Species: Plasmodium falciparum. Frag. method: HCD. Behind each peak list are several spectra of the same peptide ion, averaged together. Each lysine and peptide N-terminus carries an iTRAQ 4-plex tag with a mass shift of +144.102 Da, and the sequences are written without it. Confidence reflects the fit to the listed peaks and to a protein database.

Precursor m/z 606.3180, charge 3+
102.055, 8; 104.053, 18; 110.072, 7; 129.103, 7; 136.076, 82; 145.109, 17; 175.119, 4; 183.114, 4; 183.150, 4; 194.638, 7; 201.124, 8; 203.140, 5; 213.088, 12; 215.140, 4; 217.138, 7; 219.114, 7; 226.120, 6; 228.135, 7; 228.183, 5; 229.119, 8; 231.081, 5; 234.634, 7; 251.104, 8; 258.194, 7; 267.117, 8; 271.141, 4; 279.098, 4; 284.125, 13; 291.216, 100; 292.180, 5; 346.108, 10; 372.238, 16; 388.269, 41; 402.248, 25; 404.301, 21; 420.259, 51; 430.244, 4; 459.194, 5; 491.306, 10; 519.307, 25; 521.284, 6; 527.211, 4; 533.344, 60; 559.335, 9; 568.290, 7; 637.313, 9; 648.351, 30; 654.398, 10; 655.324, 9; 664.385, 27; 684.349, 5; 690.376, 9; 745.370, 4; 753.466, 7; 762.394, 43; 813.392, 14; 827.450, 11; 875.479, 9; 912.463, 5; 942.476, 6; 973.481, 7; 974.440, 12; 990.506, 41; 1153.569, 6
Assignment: LNFENLDYMLEK - confident
Mods: only the fixed ones | Calculated mass: 1815.9321 Da | Cleavages seen: 11 of 11
Peak identities: 291.216 y1; 420.259 y2; 533.344 y3; 664.385 y4; 827.450 y5; 942.476 y6; 258.194 b1; 372.238 b2; 519.307 b3; 648.351 b4; 762.394 b5; 875.479 b6; 990.506 b7; 1153.569 b8; 402.248 y2-H2O; 745.370 b5-NH3; 973.481 b7-NH3; 201.124 internal LD-CO; 228.135 internal NL; 229.119 internal LD; 251.104 internal DY-CO; 279.098 internal DY; 102.055 immonium E; 104.053 immonium M; 136.076 immonium Y; 145.109 tag ion